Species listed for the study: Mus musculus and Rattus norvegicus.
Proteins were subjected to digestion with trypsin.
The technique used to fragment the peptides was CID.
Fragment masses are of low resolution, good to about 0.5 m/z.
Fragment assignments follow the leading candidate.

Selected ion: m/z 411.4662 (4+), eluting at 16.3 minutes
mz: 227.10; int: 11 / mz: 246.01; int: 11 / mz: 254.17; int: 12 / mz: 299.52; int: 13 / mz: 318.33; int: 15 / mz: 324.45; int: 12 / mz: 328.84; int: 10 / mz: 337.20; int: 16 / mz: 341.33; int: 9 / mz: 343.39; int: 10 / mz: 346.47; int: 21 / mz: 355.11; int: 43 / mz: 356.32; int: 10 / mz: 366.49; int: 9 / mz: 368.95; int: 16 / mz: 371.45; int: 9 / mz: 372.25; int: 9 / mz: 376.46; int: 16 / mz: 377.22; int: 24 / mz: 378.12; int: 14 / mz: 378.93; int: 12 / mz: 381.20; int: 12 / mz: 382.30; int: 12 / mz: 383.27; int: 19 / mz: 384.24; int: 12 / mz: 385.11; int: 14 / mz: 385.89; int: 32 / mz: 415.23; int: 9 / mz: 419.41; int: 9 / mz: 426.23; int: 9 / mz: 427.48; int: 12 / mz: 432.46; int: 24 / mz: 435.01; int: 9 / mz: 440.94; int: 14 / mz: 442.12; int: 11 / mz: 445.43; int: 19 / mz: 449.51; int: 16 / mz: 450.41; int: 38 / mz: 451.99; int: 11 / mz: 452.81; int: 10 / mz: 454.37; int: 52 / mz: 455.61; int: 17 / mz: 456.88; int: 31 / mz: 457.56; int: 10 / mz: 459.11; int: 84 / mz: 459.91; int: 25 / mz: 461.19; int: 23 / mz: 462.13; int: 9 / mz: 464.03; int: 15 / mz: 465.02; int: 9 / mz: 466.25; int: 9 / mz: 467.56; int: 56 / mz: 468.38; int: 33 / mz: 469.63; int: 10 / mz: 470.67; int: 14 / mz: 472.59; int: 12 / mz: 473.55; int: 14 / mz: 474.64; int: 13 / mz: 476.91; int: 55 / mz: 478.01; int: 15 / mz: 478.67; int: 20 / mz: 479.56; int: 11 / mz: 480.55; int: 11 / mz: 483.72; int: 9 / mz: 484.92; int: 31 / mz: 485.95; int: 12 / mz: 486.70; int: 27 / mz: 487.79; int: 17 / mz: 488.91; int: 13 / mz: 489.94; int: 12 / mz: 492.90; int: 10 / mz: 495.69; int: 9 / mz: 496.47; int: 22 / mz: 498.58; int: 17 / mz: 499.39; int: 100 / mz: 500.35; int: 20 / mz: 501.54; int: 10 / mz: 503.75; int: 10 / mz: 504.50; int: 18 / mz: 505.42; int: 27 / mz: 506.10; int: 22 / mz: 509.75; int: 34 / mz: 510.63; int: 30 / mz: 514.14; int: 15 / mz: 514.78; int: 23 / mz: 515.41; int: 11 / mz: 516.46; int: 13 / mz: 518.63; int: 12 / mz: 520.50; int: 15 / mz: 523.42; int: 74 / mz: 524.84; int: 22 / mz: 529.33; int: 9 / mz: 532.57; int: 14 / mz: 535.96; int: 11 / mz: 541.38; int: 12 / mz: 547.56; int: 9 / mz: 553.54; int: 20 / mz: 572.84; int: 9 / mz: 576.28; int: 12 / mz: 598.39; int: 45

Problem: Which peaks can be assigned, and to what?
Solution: 459.11 is b9++ | 467.56 is b13+++ | 476.91 is y8++ | 499.39 is y4+ | 500.35 is y4+ M+1 | 523.42 is b10++ | 598.39 is y5+

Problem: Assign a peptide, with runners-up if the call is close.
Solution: ANHHGSSPEQVVRPK
Estimated probability: 0.99
Not ruled out: n/a

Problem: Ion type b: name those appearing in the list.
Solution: b9, b10 and b13.